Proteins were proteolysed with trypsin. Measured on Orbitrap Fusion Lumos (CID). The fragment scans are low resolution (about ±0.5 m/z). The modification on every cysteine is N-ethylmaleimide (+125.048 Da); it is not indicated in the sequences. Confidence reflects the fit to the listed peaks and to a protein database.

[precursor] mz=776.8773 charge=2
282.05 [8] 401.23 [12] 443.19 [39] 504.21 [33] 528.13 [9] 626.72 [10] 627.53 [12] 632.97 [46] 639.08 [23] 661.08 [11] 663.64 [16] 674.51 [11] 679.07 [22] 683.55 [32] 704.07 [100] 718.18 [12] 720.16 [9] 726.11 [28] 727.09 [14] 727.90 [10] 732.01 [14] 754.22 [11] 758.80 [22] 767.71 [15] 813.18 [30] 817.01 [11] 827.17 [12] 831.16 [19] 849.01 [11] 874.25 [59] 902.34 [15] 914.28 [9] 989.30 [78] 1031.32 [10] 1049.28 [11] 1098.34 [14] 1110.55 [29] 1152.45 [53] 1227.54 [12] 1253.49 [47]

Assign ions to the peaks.
504.21 [y4], 632.97 [y5 +E], 704.07 [y6 +A], 874.25 [y8 +GL], 989.30 [y9 +D], 1152.45 [y10 +Y], 1253.49 [y11 +T], 627.53 [y11^2], 683.55 [y12^2 +I], 401.23 [b4], 679.07 [b6 +YD], 1049.28 [b10], 282.05 [b3-H2O], 661.08 [b6-H2O], 718.18 [b7-H2O], 831.16 [b8-H2O], 902.34 [b9-H2O], 1031.32 [b10-H2O], 767.71 [precursor-H2O^2]

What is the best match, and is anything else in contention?
VSITYDGLAEDVDR
Chance of being right: 0.99

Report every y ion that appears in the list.
y4, y5, y6, y8, y9, y10, y11 and y12.

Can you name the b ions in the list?
b4, b6 and b10.